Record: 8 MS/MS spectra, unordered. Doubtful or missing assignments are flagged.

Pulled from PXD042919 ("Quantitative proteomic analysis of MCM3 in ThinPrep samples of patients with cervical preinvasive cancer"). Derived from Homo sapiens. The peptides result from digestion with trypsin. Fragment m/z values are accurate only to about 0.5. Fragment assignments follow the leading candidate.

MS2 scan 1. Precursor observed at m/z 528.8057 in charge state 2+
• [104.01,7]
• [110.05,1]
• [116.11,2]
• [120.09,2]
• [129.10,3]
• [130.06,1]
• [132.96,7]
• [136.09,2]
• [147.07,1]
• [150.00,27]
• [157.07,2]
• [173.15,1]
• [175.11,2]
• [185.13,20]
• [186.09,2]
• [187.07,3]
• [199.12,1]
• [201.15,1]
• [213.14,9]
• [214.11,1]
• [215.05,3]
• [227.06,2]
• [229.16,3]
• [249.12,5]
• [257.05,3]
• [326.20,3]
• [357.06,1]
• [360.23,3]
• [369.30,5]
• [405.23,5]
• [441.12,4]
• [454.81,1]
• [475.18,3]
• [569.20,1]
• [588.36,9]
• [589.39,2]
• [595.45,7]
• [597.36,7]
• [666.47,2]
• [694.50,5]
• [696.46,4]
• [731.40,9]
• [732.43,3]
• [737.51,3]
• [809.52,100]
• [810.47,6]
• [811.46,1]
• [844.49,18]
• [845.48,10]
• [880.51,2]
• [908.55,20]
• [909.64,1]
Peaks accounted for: y1 175.11, a2 185.13, b2 213.14, b3 326.20, y3 360.23, y4 475.18, y5 588.36, y5 M+1 589.39, y6 731.40, y6 M+1 732.43, y7 844.49, y7 M+1 845.48
Call: VILE(+14.02)IDNAR, good
Error: -0.6 ppm
Neutral mass: 1055.597 Da

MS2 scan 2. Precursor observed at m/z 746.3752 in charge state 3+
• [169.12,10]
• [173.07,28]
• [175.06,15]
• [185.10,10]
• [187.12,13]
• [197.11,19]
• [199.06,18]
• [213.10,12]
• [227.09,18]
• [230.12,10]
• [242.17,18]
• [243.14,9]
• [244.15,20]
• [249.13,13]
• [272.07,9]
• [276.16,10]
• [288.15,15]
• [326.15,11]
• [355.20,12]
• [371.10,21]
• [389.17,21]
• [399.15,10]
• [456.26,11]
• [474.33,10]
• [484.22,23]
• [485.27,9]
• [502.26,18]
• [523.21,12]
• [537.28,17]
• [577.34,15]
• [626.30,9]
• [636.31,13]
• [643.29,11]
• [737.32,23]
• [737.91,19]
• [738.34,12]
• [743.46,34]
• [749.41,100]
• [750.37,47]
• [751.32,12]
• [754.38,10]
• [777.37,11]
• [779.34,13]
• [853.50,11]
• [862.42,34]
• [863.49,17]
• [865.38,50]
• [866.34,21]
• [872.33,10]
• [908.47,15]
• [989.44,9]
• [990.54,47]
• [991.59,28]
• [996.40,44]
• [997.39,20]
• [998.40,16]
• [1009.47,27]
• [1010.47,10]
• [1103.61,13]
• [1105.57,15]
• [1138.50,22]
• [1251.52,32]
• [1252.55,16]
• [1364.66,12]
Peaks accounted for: y1 175.06, b2 242.17, y2 276.16, y4 537.28, y5 636.31, b7 754.38, b8 853.50, y7 865.38, y7 M+1 866.34, y8 996.40, y8 M+1 997.39
Call: LKDGKLVVEC(+57.02)VMN(+0.98)NVTC(+57.02)TR, tentative or LKDGKLVVEC(+57.02)VMNN(+0.98)VTC(+57.02)TR, speculative
Same sequence; the site is what is uncertain.
Neutral mass: 2236.104 Da

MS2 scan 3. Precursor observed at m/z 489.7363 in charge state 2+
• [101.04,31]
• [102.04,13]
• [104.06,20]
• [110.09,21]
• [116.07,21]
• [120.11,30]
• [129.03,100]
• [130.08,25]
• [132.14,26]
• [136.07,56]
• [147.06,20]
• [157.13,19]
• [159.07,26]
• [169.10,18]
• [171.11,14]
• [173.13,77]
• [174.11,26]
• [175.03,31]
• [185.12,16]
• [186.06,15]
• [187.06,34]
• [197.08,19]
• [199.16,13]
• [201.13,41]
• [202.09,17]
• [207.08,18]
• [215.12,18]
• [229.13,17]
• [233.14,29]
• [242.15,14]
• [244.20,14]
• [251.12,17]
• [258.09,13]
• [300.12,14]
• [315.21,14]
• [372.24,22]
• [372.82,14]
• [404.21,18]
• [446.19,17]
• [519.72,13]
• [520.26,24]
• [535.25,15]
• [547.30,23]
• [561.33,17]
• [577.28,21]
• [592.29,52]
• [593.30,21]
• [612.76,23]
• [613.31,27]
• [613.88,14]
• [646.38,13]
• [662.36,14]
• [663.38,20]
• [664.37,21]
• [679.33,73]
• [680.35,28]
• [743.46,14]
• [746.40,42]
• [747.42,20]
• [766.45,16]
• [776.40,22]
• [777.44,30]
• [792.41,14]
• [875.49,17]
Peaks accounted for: imm(M) 104.06, a2 159.07, b2-H2O 169.10, y1-H2O 171.11, b2 187.06, y2-H2O 242.15, b3 300.12, y4 404.21, y5 535.25, y6 592.29, y6 M+1 593.30, b7 662.36, y7 679.33, y7 M+1 680.35, y8 792.41
Call: ADLSGMSGAR(+14.02), speculative
Neutral mass: 977.458 Da

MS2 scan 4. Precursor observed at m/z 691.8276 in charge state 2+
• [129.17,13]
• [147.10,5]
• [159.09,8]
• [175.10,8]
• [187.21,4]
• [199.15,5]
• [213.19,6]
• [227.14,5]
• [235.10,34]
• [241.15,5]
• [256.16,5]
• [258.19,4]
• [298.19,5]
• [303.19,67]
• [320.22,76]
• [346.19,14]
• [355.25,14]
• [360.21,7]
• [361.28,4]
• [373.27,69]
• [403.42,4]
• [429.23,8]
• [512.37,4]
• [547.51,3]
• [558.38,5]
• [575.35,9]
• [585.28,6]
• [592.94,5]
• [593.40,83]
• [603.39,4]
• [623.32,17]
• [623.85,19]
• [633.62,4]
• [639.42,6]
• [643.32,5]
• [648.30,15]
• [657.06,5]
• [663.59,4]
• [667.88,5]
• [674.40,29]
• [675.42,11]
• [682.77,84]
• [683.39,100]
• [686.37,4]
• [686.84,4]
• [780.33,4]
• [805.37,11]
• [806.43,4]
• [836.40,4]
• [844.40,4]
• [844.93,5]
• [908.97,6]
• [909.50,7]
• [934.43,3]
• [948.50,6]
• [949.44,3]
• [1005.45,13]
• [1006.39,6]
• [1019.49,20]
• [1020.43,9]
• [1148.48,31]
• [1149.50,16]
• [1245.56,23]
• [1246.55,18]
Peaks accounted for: y1 175.10, b2 235.10, y2-H2O 256.16, b3-H2O 346.19, b6^2 355.25, y5-H2O 585.28, y5 603.39, y11^2 623.32, y6 674.40, y6 M+1 675.42, p-H2O^2 682.77, b7 780.33, y7 805.37, y7 M+1 806.43, y8 948.50, y8 M+1 949.44, b9-NH3 1005.45, b9-NH3 M+1 1006.39, y9 1019.49, y9 M+1 1020.43, y10 1148.48, y10 M+1 1149.50, y11 1245.56, y11 M+1 1246.55
Call: HPEAE(+14.02)MAQNSVR, tentative or HPE(+14.02)AEMAQNSVR, speculative
Same sequence; the site is what is uncertain.
Neutral mass: 1381.641 Da

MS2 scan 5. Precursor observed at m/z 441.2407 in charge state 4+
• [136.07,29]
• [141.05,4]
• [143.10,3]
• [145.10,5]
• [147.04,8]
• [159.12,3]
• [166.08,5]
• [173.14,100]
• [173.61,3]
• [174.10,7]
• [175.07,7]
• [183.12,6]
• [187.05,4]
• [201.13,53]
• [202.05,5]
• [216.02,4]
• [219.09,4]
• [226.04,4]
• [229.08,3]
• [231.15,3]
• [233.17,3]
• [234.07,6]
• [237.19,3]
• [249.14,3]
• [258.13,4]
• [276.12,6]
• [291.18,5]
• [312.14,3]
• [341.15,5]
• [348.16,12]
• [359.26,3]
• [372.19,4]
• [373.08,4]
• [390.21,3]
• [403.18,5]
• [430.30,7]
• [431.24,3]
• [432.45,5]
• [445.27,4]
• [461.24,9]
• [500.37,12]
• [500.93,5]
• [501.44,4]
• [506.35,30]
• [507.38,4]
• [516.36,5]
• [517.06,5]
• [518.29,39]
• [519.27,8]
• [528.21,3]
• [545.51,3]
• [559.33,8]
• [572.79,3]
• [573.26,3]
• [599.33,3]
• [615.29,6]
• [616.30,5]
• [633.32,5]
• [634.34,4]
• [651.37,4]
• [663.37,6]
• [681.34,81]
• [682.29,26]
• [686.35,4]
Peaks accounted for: none made
Call: no reliable match
Neutral mass: 1760.934 Da

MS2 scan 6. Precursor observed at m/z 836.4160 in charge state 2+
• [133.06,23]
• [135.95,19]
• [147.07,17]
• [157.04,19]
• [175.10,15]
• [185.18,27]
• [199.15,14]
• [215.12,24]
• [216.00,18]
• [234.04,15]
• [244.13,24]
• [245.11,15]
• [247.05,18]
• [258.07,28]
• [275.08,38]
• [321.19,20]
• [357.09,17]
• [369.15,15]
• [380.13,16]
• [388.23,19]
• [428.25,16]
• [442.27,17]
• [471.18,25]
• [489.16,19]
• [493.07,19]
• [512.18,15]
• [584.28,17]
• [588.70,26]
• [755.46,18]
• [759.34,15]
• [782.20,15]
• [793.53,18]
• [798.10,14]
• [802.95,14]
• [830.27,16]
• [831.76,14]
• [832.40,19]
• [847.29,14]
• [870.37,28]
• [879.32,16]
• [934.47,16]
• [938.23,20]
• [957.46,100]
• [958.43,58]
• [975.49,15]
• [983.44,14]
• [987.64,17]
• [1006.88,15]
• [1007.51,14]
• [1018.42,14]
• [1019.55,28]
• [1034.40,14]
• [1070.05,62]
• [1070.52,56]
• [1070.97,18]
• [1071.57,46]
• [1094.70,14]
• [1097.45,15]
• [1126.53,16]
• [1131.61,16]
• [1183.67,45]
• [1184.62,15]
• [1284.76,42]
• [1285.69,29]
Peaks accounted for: imm(Y) 135.95, y1 147.07, y2 234.04, a3 247.05, b3 275.08, y3 321.19, b4 388.23, b5-H2O 471.18, b5 489.16, b6-H2O 584.28, y8 870.37, y9 957.46, y9 M+1 958.43, y10 1070.52, y11 1183.67, y11 M+1 1184.62, y12 1284.76, y12 M+1 1285.69
Call: GGC(+57.02)ITLISSE(+14.02)GYVSSK, fair
Neutral mass: 1670.817 Da

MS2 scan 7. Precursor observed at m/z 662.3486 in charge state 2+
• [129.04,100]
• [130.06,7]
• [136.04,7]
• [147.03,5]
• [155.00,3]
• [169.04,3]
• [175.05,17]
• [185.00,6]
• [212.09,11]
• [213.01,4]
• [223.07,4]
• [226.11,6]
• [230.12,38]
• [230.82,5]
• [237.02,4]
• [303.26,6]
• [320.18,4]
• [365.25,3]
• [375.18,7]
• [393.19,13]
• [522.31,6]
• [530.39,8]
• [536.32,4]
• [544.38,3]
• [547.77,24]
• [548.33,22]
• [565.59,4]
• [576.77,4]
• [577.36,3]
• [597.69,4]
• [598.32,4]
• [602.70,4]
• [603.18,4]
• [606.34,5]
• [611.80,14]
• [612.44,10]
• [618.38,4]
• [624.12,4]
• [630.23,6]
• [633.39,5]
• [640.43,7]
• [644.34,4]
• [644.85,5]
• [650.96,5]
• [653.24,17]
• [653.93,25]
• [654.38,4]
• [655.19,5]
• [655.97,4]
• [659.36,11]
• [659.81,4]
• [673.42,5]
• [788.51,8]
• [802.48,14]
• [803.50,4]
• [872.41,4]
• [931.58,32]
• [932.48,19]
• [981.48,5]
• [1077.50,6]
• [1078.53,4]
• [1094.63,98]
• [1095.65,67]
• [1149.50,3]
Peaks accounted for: imm(Y) 136.04, y1 175.05, b2-H2O 212.09, b2 230.12, y2 303.26, a3 365.25, b3-H2O 375.18, b3 393.19, b4 522.31, y4 530.39, y8^2 547.77, y9^2 611.80, b5-H2O 633.39, p-H2O^2 653.24, y5 673.42, y6 802.48, y6 M+1 803.50, y7 931.58, y7 M+1 932.48, y8-NH3 1077.50, y8-NH3 M+1 1078.53, y8 1094.63, y8 M+1 1095.65, b9 1149.50
Call: TKYEEE(+14.02)INKR, fair
Neutral mass: 1322.683 Da

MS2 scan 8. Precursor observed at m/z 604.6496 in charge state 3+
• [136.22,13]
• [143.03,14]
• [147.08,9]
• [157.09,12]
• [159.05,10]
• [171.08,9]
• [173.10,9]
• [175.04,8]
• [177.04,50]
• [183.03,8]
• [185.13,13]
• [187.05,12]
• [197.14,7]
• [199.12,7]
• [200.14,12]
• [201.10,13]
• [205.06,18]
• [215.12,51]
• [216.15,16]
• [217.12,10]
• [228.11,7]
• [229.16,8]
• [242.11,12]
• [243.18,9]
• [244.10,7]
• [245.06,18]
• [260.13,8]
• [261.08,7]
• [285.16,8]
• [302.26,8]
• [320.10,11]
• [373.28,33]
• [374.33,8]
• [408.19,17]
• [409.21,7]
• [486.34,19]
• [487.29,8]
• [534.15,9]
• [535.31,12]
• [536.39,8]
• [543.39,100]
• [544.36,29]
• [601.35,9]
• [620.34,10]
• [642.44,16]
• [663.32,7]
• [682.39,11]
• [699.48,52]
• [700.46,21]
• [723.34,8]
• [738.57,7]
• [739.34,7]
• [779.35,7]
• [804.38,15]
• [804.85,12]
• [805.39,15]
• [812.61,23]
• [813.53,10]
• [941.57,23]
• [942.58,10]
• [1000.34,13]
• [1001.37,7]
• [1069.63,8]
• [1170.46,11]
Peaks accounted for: imm(Y) 136.22, y1-H2O 171.08, a2 177.04, b2-H2O or y3^2 187.05, b2 205.06, y2-NH3 285.16, y2 302.26, b3 320.10, y3 373.28, y3 M+1 374.33, y4 486.34, y4 M+1 487.29, y10^2 535.31, y5 543.39, y5 M+1 544.36, y11^2 601.35, y6 642.44, y12^2 or y7-NH3 682.39, y7 699.48, y7 M+1 700.46, y14^2 804.38, y8 or b15^2 812.61, y9 941.57, y9 M+1 942.58, b8 1000.34, b8 M+1 1001.37, y10 1069.63, b10 1170.46
Call: GFDEYMKELGVGIALR(+14.02), fair
Neutral mass: 1810.927 Da